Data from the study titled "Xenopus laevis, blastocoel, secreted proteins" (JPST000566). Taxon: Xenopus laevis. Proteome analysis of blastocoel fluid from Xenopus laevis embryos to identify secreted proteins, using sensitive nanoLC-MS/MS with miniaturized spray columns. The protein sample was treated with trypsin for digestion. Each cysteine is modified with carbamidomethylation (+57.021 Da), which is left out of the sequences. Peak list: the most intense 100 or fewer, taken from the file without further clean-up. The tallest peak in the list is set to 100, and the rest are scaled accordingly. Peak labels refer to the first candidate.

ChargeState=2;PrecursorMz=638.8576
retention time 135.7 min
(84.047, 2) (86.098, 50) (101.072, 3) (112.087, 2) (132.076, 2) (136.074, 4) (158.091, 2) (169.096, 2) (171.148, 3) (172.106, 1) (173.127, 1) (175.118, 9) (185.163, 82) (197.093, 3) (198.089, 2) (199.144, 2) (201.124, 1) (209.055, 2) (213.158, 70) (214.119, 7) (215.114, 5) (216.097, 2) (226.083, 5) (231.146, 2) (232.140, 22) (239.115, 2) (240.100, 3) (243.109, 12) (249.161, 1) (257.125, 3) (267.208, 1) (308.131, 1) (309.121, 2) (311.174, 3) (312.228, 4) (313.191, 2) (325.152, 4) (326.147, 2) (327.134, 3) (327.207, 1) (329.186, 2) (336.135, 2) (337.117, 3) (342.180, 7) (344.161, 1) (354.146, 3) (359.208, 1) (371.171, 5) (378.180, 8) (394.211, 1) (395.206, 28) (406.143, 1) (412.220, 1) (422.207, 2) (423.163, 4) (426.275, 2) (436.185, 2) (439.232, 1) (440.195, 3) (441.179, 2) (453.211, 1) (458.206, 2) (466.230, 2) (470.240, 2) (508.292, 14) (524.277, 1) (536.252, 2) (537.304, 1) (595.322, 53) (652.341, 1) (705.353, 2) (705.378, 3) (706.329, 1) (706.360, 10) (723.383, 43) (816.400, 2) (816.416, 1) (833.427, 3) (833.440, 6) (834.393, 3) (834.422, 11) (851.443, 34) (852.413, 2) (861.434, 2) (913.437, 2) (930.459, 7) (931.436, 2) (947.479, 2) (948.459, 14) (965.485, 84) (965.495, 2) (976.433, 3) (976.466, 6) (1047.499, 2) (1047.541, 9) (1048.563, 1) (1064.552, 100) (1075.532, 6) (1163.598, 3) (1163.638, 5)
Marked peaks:
m/z 175.118: y1 +R
m/z 232.140: y2 +G
m/z 395.206: y3 +Y
m/z 508.292: y4 +L
m/z 595.322: y5 +S
m/z 723.383: y6 +Q
m/z 851.443: y7 +Q
m/z 965.485: y8 +N
m/z 1064.552: y9 +V
m/z 1163.598: y10 +V
m/z 213.158: b2 +IV
m/z 312.228: b3 +V
m/z 426.275: b4 +N
m/z 158.091: y1-NH3
m/z 215.114: y2-NH3
m/z 378.180: y3-NH3
m/z 705.378: y6-H2O
m/z 706.360: y6-NH3
m/z 833.427: y7-H2O
m/z 834.422: y7-NH3
m/z 947.479: y8-H2O
m/z 948.459: y8-NH3
m/z 1047.541: y9-NH3
m/z 524.277: y9-NH3^2
m/z 537.304: b5-NH3
m/z 185.163: a2
m/z 171.148: internal-VV-CO
m/z 173.127: internal-SL-CO
m/z 198.089: internal-QS-H2O
m/z 199.144: internal-VV
m/z 201.124: internal-SL
m/z 214.119: internal-VN
m/z 216.097: internal-QS
m/z 243.109: internal-NQ
m/z 257.125: internal-QQ
m/z 311.174: internal-QSL-H2O
m/z 313.191: internal-VVN
m/z 326.147: internal-QQS-H2O
m/z 329.186: internal-QSL
m/z 342.180: internal-VNQ
m/z 344.161: internal-QQS
m/z 371.171: internal-NQQ
m/z 458.206: internal-NQQS
m/z 470.240: internal-VNQQ
m/z 84.047: immonium Q-NH3
m/z 86.098: immonium L/I
m/z 101.072: immonium Q
m/z 112.087: immonium R-NH3
m/z 136.074: immonium Y
Best hit: IVVNQQSLYGR (firm)
PTMs: none
Molecular formula: C56H93N17O17
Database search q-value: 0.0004
Order not fixed by the main ion series: none